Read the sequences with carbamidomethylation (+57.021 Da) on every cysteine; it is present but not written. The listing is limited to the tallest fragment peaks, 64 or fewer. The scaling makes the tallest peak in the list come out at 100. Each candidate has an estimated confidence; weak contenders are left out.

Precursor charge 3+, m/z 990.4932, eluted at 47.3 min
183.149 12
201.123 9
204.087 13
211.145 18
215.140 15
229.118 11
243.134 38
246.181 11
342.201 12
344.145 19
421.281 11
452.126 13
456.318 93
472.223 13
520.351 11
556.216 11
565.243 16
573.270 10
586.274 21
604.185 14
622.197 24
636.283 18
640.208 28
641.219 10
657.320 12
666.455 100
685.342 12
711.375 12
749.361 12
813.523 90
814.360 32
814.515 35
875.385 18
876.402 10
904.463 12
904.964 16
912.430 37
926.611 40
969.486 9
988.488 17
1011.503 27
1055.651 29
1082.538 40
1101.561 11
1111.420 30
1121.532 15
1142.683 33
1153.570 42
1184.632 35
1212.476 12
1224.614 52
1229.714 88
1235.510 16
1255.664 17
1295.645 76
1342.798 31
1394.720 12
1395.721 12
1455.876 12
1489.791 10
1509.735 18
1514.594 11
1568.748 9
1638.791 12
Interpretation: SGM(ox)CSTPM(ox)QVTSSQLISSEIFPLPLVK
Certainty: almost certain, 99%
Other candidates: none in contention
Calculated monoisotopic mass: 2968.4596 Da | Matched intensity: 51% | Bonds covered: 14 of 26 | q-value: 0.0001 | Neutral mass: 2968.458 Da
Marked peaks:
183.149 12 internal-PL-CO
201.123 9 internal-VT
204.087 13 none
211.145 18 internal-PL
215.140 15 internal-EI-CO
229.118 11 none
243.134 38 internal-EI
246.181 11 y(2)
342.201 12 none
344.145 19 none
421.281 11 internal-PLPL
452.126 13 b(4)
456.318 93 y(4)
472.223 13 internal-PM(ox)QV
520.351 11 internal-PLPLV
556.216 11 none
565.243 16 none
573.270 10 internal-PM(ox)QVT
586.274 21 none
604.185 14 none
622.197 24 b(6)-H2O
636.283 18 none
640.208 28 b(6)
641.219 10 none
657.320 12 none
666.455 100 y(6)
685.342 12 none
711.375 12 none
749.361 12 none
813.523 90 y(7)
814.360 32 none
814.515 35 none
875.385 18 none
876.402 10 none
904.463 12 none
904.964 16 none
912.430 37 none
926.611 40 y(8)
969.486 9 none
988.488 17 none
1011.503 27 none
1055.651 29 y(9)
1082.538 40 none
1101.561 11 none
1111.420 30 b(10)
1121.532 15 none
1142.683 33 y(10)
1153.570 42 none
1184.632 35 none
1212.476 12 b(11)
1224.614 52 none
1229.714 88 y(11)
1235.510 16 b(12)-CH4SO
1255.664 17 none
1295.645 76 none
1342.798 31 y(12)
1394.720 12 none
1395.721 12 none
1455.876 12 y(13)
1489.791 10 none
1509.735 18 none
1514.594 11 b(14)
1568.748 9 none
1638.791 12 none

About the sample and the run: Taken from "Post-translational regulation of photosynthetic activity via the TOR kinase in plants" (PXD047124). This one is from Nicotiana benthamiana. Conditions of this sample: material: leaf; treatment: biotin labelling; extract: streptavidin enrichment of biotinylated proteins. The protein sample was treated with trypsin for digestion. How were the spectra acquired? On Q Exactive, using HCD.